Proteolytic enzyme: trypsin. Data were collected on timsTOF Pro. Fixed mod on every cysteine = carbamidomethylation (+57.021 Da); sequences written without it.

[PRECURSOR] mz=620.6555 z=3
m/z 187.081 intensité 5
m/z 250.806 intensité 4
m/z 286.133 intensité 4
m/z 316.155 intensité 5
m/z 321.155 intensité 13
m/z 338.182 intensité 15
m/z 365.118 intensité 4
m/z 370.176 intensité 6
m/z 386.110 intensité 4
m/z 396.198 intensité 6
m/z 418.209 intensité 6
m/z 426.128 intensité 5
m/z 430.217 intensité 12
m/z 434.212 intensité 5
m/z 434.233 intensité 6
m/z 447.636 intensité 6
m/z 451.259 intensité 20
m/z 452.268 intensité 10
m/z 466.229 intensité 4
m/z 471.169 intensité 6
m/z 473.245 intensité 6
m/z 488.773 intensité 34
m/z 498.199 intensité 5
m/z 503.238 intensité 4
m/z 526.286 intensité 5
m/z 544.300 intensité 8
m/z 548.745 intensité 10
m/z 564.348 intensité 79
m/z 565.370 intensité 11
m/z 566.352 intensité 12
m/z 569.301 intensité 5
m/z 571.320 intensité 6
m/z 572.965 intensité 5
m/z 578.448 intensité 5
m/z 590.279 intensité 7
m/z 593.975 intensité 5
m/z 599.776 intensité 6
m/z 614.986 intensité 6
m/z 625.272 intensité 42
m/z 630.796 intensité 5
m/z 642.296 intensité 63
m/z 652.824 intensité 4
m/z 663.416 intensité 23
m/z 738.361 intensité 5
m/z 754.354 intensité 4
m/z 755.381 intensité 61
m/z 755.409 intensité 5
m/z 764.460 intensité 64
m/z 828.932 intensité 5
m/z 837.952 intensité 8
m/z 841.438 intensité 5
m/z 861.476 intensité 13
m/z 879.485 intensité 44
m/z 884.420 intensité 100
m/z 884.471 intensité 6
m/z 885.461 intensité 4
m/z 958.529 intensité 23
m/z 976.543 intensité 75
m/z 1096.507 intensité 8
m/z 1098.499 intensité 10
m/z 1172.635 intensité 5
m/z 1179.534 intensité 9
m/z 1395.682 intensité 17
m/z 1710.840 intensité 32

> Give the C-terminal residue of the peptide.
Arginine [R].

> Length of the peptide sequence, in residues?
Length: 15 residues.

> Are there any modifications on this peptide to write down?
No, none to report.

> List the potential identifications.
WSRPDLEPDTVLLYR
Estimated probability: 99%

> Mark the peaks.
y2-NH3 321.155 | y2 338.182 | b3 430.217 | y3-NH3 434.233 | y3 451.259 | y8^2+ 488.773 | int PDTVL 526.286 | b9^2+ 548.745 | y4 564.348 | b10-H2O^2+ 590.279 | precursor-NH3^3+ 614.986 | b5-NH3 625.272 | b5 642.296 | y5 663.416 | b6-NH3 738.361 | b6 755.381 | y6 764.460 | y14-NH3^2+ 828.932 | y7-H2O 861.476 | y7 879.485 | b7 884.420 | y8-H2O 958.529 | y8 976.543 | b9 1096.507 | b10-H2O 1179.534

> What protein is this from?
Ig-like domain-containing protein (A0A8C9XCL0, Sander lucioperca), residues 43 to 57.